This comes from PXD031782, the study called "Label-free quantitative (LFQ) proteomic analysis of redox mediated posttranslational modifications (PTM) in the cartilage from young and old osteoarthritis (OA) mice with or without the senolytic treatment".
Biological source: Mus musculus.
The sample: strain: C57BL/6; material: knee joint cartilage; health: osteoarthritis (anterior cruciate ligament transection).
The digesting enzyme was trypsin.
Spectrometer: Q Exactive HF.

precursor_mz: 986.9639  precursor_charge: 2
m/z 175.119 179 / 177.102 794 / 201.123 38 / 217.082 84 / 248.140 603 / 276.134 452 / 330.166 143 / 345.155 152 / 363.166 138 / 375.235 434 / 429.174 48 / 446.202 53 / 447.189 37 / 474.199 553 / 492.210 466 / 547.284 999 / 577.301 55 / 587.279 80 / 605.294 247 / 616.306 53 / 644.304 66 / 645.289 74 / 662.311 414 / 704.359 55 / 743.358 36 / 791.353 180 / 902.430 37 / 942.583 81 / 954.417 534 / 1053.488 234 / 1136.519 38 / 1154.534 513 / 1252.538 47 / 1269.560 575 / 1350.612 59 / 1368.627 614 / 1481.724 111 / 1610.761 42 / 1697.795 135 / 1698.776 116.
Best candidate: [+57.0215]-FASEIVDTVYEDGDSIR [65%]
Precursor neutral mass: 1971.913 Da
Fragment matches:
175.119  y1
375.235  y3
547.284  y5
662.311  y6
791.353  y7
954.417  y8
1053.488  y9
1154.534  y10
1269.560  y11
1368.627  y12
1481.724  y13
1610.761  y14
1697.795  y15
276.134  b2
363.166  b3
492.210  b4
605.294  b5
704.359  b6
644.304  y6-H2O
645.289  y6-NH3
1136.519  y10-H2O
1252.538  y11-NH3
1350.612  y12-H2O
345.155  b3-H2O
474.199  b4-H2O
587.279  b5-H2O
902.430  b8-H2O
177.102  a1
248.140  a2
577.301  a5
201.123  int. TV
217.082  int. SE
330.166  int. SEI